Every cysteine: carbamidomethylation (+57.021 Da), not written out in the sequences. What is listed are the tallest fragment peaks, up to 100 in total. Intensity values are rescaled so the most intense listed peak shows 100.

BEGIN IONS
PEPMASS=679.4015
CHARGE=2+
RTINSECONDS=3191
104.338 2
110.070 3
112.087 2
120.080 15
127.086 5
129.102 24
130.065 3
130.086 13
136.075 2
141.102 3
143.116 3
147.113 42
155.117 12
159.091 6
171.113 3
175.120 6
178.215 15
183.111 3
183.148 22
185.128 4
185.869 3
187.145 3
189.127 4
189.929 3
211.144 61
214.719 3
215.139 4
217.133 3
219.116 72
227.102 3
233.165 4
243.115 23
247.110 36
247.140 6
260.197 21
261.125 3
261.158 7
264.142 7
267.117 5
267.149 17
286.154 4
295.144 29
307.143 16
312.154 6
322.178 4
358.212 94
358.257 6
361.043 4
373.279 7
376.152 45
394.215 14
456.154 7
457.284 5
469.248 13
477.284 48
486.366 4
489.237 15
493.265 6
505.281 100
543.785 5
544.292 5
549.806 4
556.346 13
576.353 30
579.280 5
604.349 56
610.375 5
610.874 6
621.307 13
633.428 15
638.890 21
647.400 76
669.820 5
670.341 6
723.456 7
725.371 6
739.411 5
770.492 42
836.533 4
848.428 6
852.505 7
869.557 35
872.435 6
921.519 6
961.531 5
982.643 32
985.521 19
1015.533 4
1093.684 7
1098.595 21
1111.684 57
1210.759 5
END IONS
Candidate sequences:
1. M[+15.9949]VELVHFLLLK 0.99
Mods: oxidation on M1 | Elemental formula: C65H108N14O15S | Theoretical neutral mass: 1356.7839 Da | Mass error: +3.3 ppm | Intensity explained: 46% | Bond coverage: 10 of 10 | Precursor neutral mass: 1356.788 Da | Residues whose order the peaks leave open: none
Ions assigned:
110.070 imm. H
120.080 imm. F
129.102 y1-18
130.086 y1-17
147.113 y1
183.111 b2-64
219.116 a2
247.110 b2
260.197 y2
312.154 b3-64
373.279 y3
376.152 b3
486.366 y4
489.237 b4
493.265 b8^2+
549.806 b9^2+
556.346 y9^2+
633.428 y5
647.400 prec-64^2+
725.371 b6
770.492 y6
869.557 y7
872.435 b7
921.519 b8-64
982.643 y8
985.521 b8
1093.684 y9-18
1098.595 b9
1111.684 y9
1210.759 y10

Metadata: Experimental condition: run type: standard; material: synthetic tryptic peptide pool. The instrument in this experiment was Orbitrap Fusion ETD; ions were fragmented by HCD. Origin: chemical peptide synthesis.